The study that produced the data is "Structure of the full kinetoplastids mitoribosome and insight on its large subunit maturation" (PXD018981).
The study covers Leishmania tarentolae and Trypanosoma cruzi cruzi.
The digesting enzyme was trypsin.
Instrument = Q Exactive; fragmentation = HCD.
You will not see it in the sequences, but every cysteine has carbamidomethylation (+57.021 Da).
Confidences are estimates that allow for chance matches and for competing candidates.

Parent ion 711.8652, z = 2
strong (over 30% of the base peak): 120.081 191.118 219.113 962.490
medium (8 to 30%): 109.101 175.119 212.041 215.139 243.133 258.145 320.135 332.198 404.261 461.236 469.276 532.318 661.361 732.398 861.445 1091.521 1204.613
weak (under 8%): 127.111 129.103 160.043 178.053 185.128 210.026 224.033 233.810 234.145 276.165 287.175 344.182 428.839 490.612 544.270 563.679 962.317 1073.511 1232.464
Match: FALETEAEQKTR - very high
Theoretical neutral mass: 1421.7151 Da | Error: +0.6 ppm | Explained intensity: 74% | From protein: Phosphotyrosine protein phosphatase I domain-containing protein (LtaPh_0102000, A0A640K8P2) | Position in protein: 284-295 | Organism: Leishmania tarentolae | Precursor neutral mass: 1421.716 Da
Peak assignments: imm. F (120.08), y1 (175.12), internal AL (185.13), a2 (191.12), internal LE-CO (215.14), b2 (219.11), internal LE (243.13), y2 (276.17), b3 (332.20), internal LET (344.18), y3 (404.26), b4 (461.24), y4 (532.32), b5-H2O (544.27), y5 (661.36), y6 (732.40), y7 (861.45), y8 (962.49), y9-H2O (1073.51), y9 (1091.52), y10 (1204.61)